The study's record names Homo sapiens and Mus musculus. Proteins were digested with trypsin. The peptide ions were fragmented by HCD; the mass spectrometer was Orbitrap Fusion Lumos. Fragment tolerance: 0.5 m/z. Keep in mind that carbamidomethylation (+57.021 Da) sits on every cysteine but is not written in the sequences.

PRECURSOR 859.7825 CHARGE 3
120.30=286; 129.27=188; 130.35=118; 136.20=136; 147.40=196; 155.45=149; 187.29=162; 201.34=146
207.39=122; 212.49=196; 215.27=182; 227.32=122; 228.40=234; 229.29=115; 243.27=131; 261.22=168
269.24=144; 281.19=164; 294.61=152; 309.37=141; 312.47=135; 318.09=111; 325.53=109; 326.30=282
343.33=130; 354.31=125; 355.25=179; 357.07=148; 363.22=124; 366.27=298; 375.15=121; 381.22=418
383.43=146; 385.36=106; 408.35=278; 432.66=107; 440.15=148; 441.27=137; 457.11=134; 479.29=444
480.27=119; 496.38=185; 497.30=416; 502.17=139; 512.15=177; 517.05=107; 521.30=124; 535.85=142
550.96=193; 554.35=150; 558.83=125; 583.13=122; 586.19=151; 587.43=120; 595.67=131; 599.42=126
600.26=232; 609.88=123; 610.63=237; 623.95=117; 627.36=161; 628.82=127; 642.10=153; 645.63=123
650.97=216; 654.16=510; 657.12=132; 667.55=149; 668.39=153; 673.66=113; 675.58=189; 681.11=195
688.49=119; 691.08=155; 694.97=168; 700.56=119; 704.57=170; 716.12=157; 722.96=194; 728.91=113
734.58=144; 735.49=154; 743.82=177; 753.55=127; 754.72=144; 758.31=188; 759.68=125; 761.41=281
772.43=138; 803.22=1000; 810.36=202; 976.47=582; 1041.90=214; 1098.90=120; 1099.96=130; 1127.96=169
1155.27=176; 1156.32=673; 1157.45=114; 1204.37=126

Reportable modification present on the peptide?
No, none to report.

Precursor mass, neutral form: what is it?
It is 2576.326 Da, since (m/z − 1.00728) × 3 gives that value.

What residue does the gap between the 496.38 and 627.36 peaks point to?
Gap of 130.98 observed, consistent with residue mass 131.04 for methionine (M).

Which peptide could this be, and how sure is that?
IGPGGNMPGYLRPETAQGIFLNFK
Estimated probability: 99%
Other contenders: n/a

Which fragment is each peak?
136.20  immonium Y
408.35  y3
479.29  b6-NH3
480.27  b6-NH3 M+1
496.38  b6
521.30  y4
627.36  b7
668.39  y5
803.22  y22^3
976.47  y17^2
1098.90  y19^2
1204.37  y22^2

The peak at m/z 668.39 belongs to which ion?
For m/z 668.39, the assignment is y5: the last 5 residues (FLNFK), charge 1+.

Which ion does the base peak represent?
The peak at m/z 803.22 is the ion y22^3, which here means the last 22 residues (PGGNMPGYLRPETAQGIFLNFK), charge 3+.

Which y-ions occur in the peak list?
y3, y4, y5, y17, y19 and y22.

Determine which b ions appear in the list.
b6 and b7.